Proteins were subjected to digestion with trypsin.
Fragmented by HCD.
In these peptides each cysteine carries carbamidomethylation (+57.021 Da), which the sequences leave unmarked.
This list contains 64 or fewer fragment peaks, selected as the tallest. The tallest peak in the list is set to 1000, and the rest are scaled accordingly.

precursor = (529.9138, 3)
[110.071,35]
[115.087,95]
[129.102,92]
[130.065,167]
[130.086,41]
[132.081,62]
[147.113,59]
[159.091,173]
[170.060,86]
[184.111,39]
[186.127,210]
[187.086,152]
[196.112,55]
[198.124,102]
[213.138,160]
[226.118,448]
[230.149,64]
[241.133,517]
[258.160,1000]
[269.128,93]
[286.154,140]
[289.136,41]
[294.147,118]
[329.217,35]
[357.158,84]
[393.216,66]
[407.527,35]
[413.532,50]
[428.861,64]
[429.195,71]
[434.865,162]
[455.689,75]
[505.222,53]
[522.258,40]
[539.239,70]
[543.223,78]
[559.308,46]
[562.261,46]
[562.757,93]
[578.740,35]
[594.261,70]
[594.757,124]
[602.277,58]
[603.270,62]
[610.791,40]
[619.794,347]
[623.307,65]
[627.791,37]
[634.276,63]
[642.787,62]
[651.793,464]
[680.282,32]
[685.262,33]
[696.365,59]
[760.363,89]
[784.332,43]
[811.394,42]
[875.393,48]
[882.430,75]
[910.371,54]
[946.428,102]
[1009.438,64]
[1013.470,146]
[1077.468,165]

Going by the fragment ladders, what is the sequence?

For the precursor at m/z 529.9138 in charge state 3+, the neutral mass is 1586.720 Da.

y ladder, starting at 19.018 for water plus a proton, read from the C-terminus:
y1 147.113: +128.095 = K
y2 294.147: +147.034 = M(+15.99)
y3 393.216: +99.069 = V
y4 522.258: +129.042 = E
y5 623.307: +101.049 = T
y6 760.363: +137.056 = H
y7 875.393: +115.030 = D
y8 946.428: +71.035 = A
y9 1077.468: +131.040 = M
Delta mass, final y ion to intact peptide (MH+): 510.26 = an unassigned stretch

These singly charged ions give only part of the sequence: <510.26>MADHTEVM(+15.99)K.

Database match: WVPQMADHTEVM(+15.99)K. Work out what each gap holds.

510.26 = WVPQ (calculated 510.259)
The peptide's calculated mass is 1586.722 Da.

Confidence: 0.99
Identified fragments:
y1 147.113
y2 294.147
y3 393.216
y4 522.258
y5 623.307
y6 760.363
y7 875.393
y8 946.428
y9 1077.468
y9(2+) 539.239
y10(2+) 603.270
y11(2+) 651.793
y11(3+) 434.865
b2 286.154
y1-18 129.102
y1-17 130.086
y2-64 230.149
y3-64 329.217
y5-64 559.308
y6-64 696.365
y7-64 811.394
y7-18(2+) 429.195
y8-64 882.430
y9-64 1013.470
y10-18(2+) 594.261
y10-17(2+) 594.757
y11-64(2+) 619.794
y11-18(2+) 642.787
a2 258.160
internal PQ-28 198.124
internal PQ 226.118
internal PQM 357.158
internal PQMAD 543.223
internal PQMADH 680.282
imm(H) 110.071
imm(W) 159.091